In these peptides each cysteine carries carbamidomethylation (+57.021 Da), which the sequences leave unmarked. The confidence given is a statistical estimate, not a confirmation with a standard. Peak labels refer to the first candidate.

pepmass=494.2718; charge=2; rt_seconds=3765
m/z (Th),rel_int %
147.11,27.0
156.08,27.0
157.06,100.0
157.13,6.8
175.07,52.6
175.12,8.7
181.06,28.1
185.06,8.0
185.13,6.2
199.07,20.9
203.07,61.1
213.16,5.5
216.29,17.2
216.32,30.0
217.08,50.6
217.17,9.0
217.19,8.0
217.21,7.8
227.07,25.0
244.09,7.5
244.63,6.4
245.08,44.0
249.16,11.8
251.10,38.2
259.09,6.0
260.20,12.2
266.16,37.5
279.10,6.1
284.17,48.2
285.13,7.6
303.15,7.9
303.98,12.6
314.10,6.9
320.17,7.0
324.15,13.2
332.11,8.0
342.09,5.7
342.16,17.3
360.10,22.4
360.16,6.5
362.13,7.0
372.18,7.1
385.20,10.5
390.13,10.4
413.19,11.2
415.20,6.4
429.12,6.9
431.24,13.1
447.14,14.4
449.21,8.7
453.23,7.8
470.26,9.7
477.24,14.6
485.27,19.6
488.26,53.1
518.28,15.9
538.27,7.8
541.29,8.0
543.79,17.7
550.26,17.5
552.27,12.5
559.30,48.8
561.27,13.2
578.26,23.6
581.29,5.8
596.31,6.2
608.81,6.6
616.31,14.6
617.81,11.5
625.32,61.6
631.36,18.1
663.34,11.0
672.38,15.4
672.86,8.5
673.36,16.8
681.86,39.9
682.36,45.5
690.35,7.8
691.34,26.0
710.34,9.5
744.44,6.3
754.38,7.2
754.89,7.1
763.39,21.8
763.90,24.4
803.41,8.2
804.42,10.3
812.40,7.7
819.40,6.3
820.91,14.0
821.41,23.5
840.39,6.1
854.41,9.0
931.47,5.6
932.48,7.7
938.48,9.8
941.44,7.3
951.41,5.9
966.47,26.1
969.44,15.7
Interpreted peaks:
147.11 y1
227.07 b2-NH3
244.09 b2
260.20 y2
453.23 b4-NH3
470.26 b4
485.27 precursor-H2O^2
518.28 y4
581.29 b5-H2O
631.36 y5
710.34 b6-H2O
744.44 y6
Possible sequences:
* QDILEEIK (probable)
Mods: none; Chemical formula: C43H74N10O16; Calculated monoisotopic mass: 986.5284 Da; Observed mass: 986.529 Da

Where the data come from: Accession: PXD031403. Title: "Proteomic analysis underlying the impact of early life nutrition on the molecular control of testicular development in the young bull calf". Species: Bos taurus. Sample conditions: material: testes parenchyma. The digesting enzyme was trypsin. For these measurements the instrument was Q Exactive and fragmentation was done by HCD.